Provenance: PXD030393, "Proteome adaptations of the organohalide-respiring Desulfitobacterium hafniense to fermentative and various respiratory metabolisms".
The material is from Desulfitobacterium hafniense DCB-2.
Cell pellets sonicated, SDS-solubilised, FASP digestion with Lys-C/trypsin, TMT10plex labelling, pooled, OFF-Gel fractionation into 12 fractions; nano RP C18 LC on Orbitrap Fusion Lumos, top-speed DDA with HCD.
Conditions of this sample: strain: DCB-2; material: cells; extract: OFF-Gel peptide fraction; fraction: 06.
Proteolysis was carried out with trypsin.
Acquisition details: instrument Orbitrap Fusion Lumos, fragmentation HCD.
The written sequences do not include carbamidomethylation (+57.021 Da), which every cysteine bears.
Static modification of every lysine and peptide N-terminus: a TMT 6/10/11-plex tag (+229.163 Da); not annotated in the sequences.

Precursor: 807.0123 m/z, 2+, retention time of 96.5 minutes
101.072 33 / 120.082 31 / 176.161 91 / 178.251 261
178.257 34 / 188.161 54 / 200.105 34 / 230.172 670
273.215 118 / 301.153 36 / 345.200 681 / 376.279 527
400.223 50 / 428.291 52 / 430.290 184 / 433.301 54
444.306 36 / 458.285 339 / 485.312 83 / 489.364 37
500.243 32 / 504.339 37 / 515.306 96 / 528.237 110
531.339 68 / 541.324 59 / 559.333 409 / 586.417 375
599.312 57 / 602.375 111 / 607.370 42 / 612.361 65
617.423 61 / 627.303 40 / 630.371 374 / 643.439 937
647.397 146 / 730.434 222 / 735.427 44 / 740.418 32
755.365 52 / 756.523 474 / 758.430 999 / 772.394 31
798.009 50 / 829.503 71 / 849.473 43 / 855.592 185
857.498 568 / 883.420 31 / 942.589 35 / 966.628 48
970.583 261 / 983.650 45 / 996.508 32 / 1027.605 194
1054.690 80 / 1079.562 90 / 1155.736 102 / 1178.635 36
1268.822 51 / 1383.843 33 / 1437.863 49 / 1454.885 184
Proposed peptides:
1. DITAQVIGPLK (99%)
Modifications: only the fixed ones | Chemical formula: C68[13C]8H131N15[15N]2O20 | Precursor mass error: +8.4 ppm | Bonds covered: 10 of 10 | Species: Desulfitobacterium hafniense
Explained peaks: y1 = 376.28, y2 = 489.36, y3 = 586.42, y4 = 643.44, y5 = 756.52, y6 = 855.59, y7 = 983.65, y8 = 1054.69, y9 = 1155.74, y10 = 1268.82, b1 = 345.20, b2 = 458.29, b3 = 559.33, b4 = 630.37, b5 = 758.43, b6 = 857.50, b7 = 970.58, b8 = 1027.61, y7-NH3 = 966.63, b3-H2O = 541.32, b4-H2O = 612.36, b5-H2O = 740.42, a2 = 430.29, a3 = 531.34, a4 = 602.38, a5 = 730.43, a6 = 829.50, a7 = 942.59, prec-H2O++ = 798.01, int AQ = 200.11, int TAQ = 301.15, int TAQV = 400.22, imm Q = 101.07, cleaved tag = 230.17